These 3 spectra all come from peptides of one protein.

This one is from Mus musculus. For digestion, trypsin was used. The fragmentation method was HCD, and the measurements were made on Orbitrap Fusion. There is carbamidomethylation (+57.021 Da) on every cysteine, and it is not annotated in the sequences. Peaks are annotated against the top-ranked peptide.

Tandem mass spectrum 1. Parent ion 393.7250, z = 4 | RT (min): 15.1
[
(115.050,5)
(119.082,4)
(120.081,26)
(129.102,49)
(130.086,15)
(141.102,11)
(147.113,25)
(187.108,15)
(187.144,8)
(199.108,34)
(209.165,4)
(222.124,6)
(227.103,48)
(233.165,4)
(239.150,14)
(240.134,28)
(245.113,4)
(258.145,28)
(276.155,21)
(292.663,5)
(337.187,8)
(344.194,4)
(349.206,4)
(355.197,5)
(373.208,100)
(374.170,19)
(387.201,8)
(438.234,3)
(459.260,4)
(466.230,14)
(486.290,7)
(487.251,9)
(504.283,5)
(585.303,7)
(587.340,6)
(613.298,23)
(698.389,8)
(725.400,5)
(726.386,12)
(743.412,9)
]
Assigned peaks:
  120.081 b2-H2O++
  129.102 y1-H2O
  130.086 y1-NH3
  147.113 y1
  187.108 y3++
  199.108 internal-PE-CO
  227.103 internal-PE
  239.150 b2-H2O
  240.134 b2-NH3
  258.145 y2-H2O
  276.155 y2
  337.187 b3-NH3
  344.194 internal-K[GG]T
  355.197 y3-H2O
  373.208 y3
  374.170 internal-PEF
  466.230 b4-NH3
  486.290 y4
  487.251 internal-PEFL
  587.340 y5
  613.298 b5-NH3
  725.400 b6-H2O
  726.386 b6-NH3
  743.412 b6
Putative peptide: QKPEFLK[GG]TIPEK (99%)

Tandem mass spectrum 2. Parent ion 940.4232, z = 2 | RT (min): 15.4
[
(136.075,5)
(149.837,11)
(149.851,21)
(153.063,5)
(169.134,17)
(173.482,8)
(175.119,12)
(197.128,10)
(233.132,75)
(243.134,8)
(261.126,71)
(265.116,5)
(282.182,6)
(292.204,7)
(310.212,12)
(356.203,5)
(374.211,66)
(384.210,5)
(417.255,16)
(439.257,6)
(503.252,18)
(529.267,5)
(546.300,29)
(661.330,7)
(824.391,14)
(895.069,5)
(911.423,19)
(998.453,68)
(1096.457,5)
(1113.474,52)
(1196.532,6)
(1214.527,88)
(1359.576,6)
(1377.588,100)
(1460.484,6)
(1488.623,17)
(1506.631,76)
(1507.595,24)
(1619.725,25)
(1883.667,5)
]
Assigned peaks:
  136.075 immonium Y
  175.119 y1
  197.128 b2-CH4SO
  233.132 a2
  243.134 internal-LE
  261.126 b2
  265.116 internal-YT
  310.212 b3-CH4SO
  356.203 b3-H2O
  374.211 b3
  417.255 y2
  439.257 b4-CH4SO
  503.252 b4
  529.267 y3-NH3
  546.300 y3
  661.330 y4
  824.391 y5
  911.423 y6
  998.453 y7
  1096.457 y8-NH3
  1113.474 y8
  1196.532 y9-H2O
  1214.527 y9
  1359.576 y10-H2O
  1377.588 y10
  1488.623 y11-H2O
  1506.631 y11
  1619.725 y12
Putative peptide: M[Oxidation]LLEYTDSSYDEK[GG]R (99%)

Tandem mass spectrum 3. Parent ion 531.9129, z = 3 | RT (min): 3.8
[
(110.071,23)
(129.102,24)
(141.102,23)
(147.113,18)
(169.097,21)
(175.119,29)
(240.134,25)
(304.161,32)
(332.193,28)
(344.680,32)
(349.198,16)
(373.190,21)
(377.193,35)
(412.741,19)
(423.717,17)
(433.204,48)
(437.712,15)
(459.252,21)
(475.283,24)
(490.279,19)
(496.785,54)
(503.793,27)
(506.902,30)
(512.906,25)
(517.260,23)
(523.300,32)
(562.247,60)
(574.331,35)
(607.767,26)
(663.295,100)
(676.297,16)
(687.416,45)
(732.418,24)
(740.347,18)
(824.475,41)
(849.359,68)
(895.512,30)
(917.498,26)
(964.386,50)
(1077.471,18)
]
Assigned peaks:
  110.071 immonium H
  175.119 y1
  304.161 y2
  373.190 b5++
  433.204 y3
  517.260 b3
  562.247 y4
  607.767 y10++
  663.295 y5
  676.297 y11++
  849.359 y7
  964.386 y8
  1077.471 y9
Putative peptide: K[GG]HHLDGETEEER (99%)

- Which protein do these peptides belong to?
  Glutathione S-transferase Mu 1 (Gstm1, P10649).

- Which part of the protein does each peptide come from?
  MLLEYTDSSYDEKR (19-32), KHHLDGETEEER (83-94), QKPEFLKTIPEK (123-134).

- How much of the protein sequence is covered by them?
  Of 218 residues, they cover 38 (17%).